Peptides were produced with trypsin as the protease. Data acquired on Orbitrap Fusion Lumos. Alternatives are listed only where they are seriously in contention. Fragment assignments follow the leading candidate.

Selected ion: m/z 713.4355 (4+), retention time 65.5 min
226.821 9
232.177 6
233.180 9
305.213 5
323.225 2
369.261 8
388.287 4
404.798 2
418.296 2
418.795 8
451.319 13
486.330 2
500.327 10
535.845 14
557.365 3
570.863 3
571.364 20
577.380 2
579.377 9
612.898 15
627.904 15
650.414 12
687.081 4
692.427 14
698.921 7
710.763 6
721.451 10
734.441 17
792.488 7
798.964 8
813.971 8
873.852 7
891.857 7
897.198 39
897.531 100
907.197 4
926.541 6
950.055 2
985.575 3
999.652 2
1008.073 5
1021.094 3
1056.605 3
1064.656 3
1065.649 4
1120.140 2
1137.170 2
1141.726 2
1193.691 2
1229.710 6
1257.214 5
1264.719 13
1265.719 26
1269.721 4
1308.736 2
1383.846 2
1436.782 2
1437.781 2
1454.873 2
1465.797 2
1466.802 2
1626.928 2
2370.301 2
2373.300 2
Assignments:
- b5++, 571.364
- y9++, 734.441
- y6++, 612.898
- b6++, 627.904
- b7++, 692.427
- b4++, 535.845
- y1, 451.319
- y3, 650.414
- y4, 721.451
- b3++, 500.327
- y2, 579.377
- b2++, 418.795
- y10++, 798.964
- b10++, 813.971
- b1++, 369.261
- y5, 792.488
- y8++, 698.921
- b12+++, 710.763
- y13++, 926.541
- intact tag, 305.213
- y14++, 1008.073
- b11+++, 687.081
- b5, 1141.726
- b7, 1383.846
- b10, 1626.928
- b3, 999.652
- b8, 1454.873
Possible sequences:
1) [TMTpro]-K[TMTpro]VYAAIEAGDK[TMTpro]AAAQK[TMTpro] - 99%
PTMs: a TMTpro tag on the N-terminus, a TMTpro tag on K1, a TMTpro tag on K11 and a TMTpro tag on K16
Chemical formula: C104[13C]28H220N24[15N]8O35
Calculated mass: 2849.7121 Da
Observed mass: 2849.713 Da